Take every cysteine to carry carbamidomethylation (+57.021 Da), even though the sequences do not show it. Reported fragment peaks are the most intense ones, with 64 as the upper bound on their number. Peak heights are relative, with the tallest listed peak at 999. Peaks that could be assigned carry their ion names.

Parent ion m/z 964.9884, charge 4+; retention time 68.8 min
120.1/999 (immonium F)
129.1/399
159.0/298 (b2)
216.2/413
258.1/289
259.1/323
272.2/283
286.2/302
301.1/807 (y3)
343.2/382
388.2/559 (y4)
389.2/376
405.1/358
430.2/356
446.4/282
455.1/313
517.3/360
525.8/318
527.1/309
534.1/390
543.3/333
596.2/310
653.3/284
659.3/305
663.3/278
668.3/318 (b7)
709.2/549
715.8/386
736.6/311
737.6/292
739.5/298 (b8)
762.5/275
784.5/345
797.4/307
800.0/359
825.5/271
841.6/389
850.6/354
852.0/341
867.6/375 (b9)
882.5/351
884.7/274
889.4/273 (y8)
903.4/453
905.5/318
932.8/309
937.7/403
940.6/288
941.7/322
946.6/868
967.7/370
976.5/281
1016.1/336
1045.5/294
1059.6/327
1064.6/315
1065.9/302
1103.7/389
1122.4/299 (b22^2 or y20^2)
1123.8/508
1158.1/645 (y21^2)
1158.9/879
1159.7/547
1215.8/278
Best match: TGPPGEEAQVTSQFIADVVDNSQVIKKEDLCISPGK
Reliability: probable, 90%
Formula: C166H270N44O59S; Calculated monoisotopic mass: 3855.9200 Da; Intensity explained: 20%; Bonds covered: 8 of 35; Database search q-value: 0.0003; Source protein: Exosome complex component RRP43 (Exosc8, Q9D753); Protein positions: 95-130; Species: Mus musculus; Precursor neutral mass: 3855.924 Da; Residues whose order the peaks leave open: T1-G2, P3-E7, V10-I15, A16-E28, D29-I32, P34-K36

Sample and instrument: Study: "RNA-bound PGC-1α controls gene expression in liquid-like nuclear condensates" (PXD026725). In terms of species, the sample is from Mus musculus. Protease: trypsin. Fragment tolerance: 0.5 m/z.